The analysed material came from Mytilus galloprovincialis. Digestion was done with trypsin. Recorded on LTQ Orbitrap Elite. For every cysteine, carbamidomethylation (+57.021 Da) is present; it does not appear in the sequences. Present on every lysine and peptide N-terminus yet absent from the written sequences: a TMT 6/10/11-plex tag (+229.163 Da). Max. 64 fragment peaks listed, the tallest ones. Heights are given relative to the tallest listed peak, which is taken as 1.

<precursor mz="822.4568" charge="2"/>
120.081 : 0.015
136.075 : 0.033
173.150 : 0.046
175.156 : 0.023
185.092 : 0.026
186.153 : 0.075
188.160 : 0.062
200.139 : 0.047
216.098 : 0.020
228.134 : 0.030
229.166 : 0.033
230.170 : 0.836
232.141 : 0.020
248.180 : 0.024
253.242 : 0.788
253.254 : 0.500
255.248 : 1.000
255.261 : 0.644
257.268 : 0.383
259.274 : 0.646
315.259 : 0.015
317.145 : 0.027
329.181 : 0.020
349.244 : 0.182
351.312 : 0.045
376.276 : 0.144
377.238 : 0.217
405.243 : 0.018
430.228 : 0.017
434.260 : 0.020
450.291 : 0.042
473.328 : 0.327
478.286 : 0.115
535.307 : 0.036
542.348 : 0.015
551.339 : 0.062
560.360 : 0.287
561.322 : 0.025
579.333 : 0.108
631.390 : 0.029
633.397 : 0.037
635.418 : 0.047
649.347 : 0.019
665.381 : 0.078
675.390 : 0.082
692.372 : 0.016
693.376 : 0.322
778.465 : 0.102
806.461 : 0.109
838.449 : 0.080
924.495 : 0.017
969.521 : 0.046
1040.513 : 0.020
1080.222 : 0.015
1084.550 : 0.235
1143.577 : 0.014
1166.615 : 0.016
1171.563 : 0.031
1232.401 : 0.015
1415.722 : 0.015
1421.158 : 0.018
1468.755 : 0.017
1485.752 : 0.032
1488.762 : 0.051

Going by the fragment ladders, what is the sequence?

From precursor m/z 822.4568 and charge 2+, the neutral mass comes to 1642.899 Da.

y-ion series, C-terminus onward, starting at 19.018 (water plus a proton):
y1 376.276: +357.258 = K(+229.16)
y2 473.328: +97.052 = P
y3 560.360: +87.032 = S
y4 675.390: +115.030 = D
y5 838.449: +163.059 = Y
y 1166.615: +328.166 = a gap of unknown composition
MH+ minus the last y ion: 477.29 = a gap, perhaps F + T, after taking off the terminal +229.16

b ladder, starting at 1.007 for a proton, read from the N-terminus:
b1 377.238: +376.231 = F with the terminal +229.16
b2 478.286: +101.048 = T
b3 579.333: +101.047 = T
b4 693.376: +114.043 = N
b5 806.461: +113.085 = L/I
b6 969.521: +163.060 = Y
b7 1084.550: +115.029 = D
From the last b ion to the whole peptide (MH+, less water): 541.35 = a gap of unknown composition

The matching sequence is FTTNLYDSPK, which has a calculated mass of 1642.897 Da. The mass differences alone cannot distinguish L from I.

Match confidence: 99%
Marked peaks:
120.081 imm(F)
136.075 imm(Y)
230.170 intact tag
317.145 internal-TTN
329.181 internal-TNL
349.244 a1
376.276 y1
377.238 b1
430.228 internal-TTNL
450.291 a2
473.328 y2
478.286 b2
542.348 y3-H2O
551.339 a3
560.360 y3
561.322 b3-H2O
579.333 b3
665.381 a4
675.390 y4
693.376 b4
778.465 a5
806.461 b5
838.449 y5
969.521 b6
1084.550 b7
1166.615 y8